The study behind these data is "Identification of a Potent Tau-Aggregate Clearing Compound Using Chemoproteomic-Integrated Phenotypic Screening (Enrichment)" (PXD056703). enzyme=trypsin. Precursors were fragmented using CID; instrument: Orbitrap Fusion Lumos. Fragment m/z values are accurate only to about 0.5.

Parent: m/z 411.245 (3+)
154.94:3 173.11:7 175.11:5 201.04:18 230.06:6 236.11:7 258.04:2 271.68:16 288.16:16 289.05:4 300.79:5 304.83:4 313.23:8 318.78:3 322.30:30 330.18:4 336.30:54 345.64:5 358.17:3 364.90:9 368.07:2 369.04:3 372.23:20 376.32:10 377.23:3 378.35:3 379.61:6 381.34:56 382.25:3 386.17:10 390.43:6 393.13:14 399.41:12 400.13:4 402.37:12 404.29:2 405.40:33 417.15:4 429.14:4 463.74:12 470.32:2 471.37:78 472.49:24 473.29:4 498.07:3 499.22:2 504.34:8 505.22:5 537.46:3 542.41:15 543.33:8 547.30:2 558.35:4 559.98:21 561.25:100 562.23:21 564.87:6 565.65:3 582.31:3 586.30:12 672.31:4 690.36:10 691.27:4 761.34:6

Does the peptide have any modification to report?
Yes. Modification entry: a TMT 6/10/11-plex tag on K2.

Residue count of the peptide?
Residues: 9.

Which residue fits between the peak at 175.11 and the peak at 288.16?
Difference 113.05, in line with leucine or isoleucine (L/I) (residue mass 113.08).

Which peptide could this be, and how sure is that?
LK[TMT6plex]AEGSEIR - confident

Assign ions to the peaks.
- 175.11: y1
- 288.16: y2
- 504.34: y4
- 561.25: y5
- 690.36: y6
- 345.64: y6²⁺
- 761.34: y7
- 381.34: y7²⁺
- 559.98: y8²⁺
- 471.37: b2
- 542.41: b3
- 271.68: b3²⁺
- 336.30: b4²⁺
- 364.90: b5²⁺
- 372.23: y7-H2O²⁺
- 399.41: b6-H2O²⁺
- 463.74: b7-H2O²⁺
- 405.40: p-H2O³⁺
- 472.49: b2+i
- 562.23: y5+i
- 691.27: y6+i